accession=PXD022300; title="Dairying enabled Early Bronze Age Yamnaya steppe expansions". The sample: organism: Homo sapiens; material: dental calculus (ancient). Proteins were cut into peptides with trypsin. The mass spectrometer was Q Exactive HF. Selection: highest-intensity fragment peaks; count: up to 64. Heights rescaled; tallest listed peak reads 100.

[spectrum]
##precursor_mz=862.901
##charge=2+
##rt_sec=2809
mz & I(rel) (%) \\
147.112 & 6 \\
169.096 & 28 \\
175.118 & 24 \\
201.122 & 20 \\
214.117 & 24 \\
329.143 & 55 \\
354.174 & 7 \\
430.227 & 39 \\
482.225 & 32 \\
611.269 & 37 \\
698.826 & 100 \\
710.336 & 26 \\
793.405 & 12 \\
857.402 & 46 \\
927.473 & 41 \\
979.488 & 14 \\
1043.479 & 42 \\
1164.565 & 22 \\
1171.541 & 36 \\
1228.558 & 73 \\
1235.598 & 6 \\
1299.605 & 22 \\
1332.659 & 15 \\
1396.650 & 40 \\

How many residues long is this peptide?
16 amino acid residues.

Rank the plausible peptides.
VNDPAGGAWFVESM[+15.9949]TK
Confidence in the match: 0.99

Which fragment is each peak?
147.112 y1
169.096 int(PA)
214.117 b2
329.143 b3
354.174 int(PAGGA)
482.225 y4
611.269 b7
698.826 y13 2+
710.336 y6
793.405 y7-CH4SO
857.402 y7
979.488 y8-CH4SO
1043.479 y8
1164.565 y11-CH4SO
1171.541 y10
1228.558 y11
1235.598 y12-CH4SO
1299.605 y12
1396.650 y13

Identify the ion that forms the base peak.
m/z 698.826 is labelled y13 2+, which refers to the last 13 residues (PAGGAWFVESMTK), charge 2+.

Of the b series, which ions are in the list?
b2, b3 and b7.

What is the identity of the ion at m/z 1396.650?
The peak at m/z 1396.650 belongs to y13, i.e. the last 13 residues (PAGGAWFVESMTK), charge 1+.